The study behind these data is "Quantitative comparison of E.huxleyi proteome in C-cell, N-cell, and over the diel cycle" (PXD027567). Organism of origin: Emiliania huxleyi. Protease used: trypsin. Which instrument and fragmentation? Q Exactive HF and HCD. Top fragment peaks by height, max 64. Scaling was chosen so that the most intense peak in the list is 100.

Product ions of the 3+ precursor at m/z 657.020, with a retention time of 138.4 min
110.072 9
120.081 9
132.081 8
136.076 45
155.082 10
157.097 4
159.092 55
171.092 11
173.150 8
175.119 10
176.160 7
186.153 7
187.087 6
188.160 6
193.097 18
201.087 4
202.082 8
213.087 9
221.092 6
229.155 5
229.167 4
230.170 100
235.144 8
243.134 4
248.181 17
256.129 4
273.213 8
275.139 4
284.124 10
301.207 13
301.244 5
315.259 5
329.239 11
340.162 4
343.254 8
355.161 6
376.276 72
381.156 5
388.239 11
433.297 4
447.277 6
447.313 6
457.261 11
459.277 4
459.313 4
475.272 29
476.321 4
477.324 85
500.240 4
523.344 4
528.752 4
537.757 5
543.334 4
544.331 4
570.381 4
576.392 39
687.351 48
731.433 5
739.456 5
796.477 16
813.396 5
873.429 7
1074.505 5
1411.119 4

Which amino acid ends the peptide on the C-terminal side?
Lysine (K).

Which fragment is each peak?
136.076 is imm. Y | 157.097 is GV internal | 159.092 is imm. W | 193.097 is GY-CO internal | 202.082 is SGG internal | 213.087 is PD internal | 221.092 is GY internal | 230.170 is tag ion | 273.213 is a_1 | 301.207 is b_1 | 376.276 is y_1 | 388.239 is b_2 | 447.277 is a_3 | 457.261 is b_3-H2O | 459.313 is y_2-H2O | 475.272 is b_3 | 477.324 is y_2 | 576.392 is y_3 | 687.351 is b_5 | 739.456 is y_4 | 796.477 is y_5 | 873.429 is b_6 | 1074.505 is b_9

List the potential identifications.
(tmt)-ASSPDWSGGVGYVTK(tmt) 99%

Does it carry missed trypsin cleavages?
No site was missed.